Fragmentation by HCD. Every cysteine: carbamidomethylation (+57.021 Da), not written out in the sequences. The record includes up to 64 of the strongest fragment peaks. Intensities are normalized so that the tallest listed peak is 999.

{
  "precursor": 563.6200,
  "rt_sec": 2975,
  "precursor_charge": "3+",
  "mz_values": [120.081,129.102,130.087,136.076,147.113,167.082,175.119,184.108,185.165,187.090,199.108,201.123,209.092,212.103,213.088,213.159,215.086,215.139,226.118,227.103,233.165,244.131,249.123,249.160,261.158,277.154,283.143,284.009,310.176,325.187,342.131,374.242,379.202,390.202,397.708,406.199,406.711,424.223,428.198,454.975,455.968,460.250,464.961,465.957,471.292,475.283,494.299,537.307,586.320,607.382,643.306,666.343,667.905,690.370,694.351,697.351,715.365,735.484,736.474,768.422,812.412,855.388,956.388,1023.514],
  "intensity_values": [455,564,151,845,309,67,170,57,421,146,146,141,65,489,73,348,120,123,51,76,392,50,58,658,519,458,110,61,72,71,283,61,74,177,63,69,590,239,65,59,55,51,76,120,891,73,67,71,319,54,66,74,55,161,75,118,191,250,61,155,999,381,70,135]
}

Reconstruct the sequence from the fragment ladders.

Precursor neutral mass is 1687.838 Da (m/z 563.6200, charge state 3+).

y series read C-terminus first; origin at water plus a proton (19.018):
y1 147.113: +128.095 = K
y2 261.158: +114.045 = N
y3 374.242: +113.084 = L/I
y4 471.292: +97.050 = P
y5 586.320: +115.028 = D
y6 715.365: +129.045 = E
y7 812.412: +97.047 = P
y9 1023.514: +211.102 = a gap, perhaps N + P
MH+ minus the last y ion: 665.33 = a gap (residues unknown)

Reading the b ions from the N-terminus, with a proton (1.007) as the start:
b2 277.154: +276.147 = a gap, perhaps L/I + Y
b3 424.223: +147.069 = F
b4 537.307: +113.084 = L/I
b5 666.343: +129.036 = E

So far the sequence reads (276.147 Da)FLE(211.102 Da)PEDPLNK, with masses in place of the unread parts. L = Leu or Ile.

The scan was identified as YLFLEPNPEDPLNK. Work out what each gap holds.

276.147: YL, 276.147 by calculation
211.102: PN, 211.096 by calculation
The whole peptide comes to 1687.846 Da, against 1687.838 measured.

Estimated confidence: firm
Fragment matches: 120.081 imm(F) | 129.102 y1-H2O | 130.087 y1-NH3 | 136.076 imm(Y) | 147.113 y1 | 184.108 internal PN-CO | 199.108 internal EP-CO | 209.092 internal EP-H2O | 212.103 internal PN | 213.088 internal DP | 227.103 internal EP | 244.131 y2-NH3 | 249.160 a2 | 261.158 y2 | 277.154 b2 | 325.187 internal PLN | 342.131 internal PED | 374.242 y3 | 390.202 internal FLE | 397.708 y7-H2O 2+ | 406.711 y7 2+ | 424.223 b3 | 471.292 y4 | 537.307 b4 | 586.320 y5 | 666.343 b5 | 697.351 y6-H2O | 715.365 y6 | 812.412 y7 | 1023.514 y9